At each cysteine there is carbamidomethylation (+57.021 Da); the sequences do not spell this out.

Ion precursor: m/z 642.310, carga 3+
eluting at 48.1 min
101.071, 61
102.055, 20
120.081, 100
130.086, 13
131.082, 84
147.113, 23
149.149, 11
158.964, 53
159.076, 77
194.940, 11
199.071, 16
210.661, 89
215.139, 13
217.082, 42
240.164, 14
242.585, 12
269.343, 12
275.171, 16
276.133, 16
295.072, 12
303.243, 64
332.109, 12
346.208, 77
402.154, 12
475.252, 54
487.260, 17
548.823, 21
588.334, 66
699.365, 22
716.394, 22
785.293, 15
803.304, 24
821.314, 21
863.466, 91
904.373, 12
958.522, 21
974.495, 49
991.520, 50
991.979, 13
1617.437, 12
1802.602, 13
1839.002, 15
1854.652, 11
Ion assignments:
mz,ion
147.11,y1+ +K
275.17,y2+ +Q
346.21,y3+ +A
475.25,y4+ +E
588.33,y5+ +L
716.39,y6+ +Q
863.47,y7+ +F
991.52,y8+ +Q
159.08,b2+ +SA
821.31,b8+
130.09,y1-NH3+
699.37,y6-NH3+
974.50,y8-NH3+
487.26,y8-H2O++
803.30,b8-H2O+
131.08,a2+
199.07,int(SE-H2O)
215.14,int(TL)
217.08,int(SE)
276.13,int(QF)
332.11,int(SED)
101.07,Q immonium
102.06,E immonium
120.08,F immonium
Ranked matches:
- SASEDTETLQFQLEAQK | 0.99
Modified residues: none | Molecular formula: C81H129N21O33 | Monoisotopic mass: 1923.9062 Da | Share of listed intensity explained: 70% | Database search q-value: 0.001 | Precursor neutral mass: 1923.908 Da | Stretches of unproven order: S1-A2, S3-T8

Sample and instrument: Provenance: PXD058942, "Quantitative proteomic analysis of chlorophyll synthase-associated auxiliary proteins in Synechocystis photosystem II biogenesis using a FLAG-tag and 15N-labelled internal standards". The biological material was derived from Synechocystis sp. PCC 6803. Recorded for this sample: strain: FLAG-ChlG/ΔchlG/ΔhliC; genotype: FLAG-tagged ChlG, chlG deletion, hliC knockout; material: thylakoid membranes; treatment: high light (300 µmol photons m-2 s-1); time: 2 h high light; medium: BG11; extract: anti-FLAG pulldown of FLAG-ChlG complexes. enzyme=trypsin. MS used: Q Exactive HF.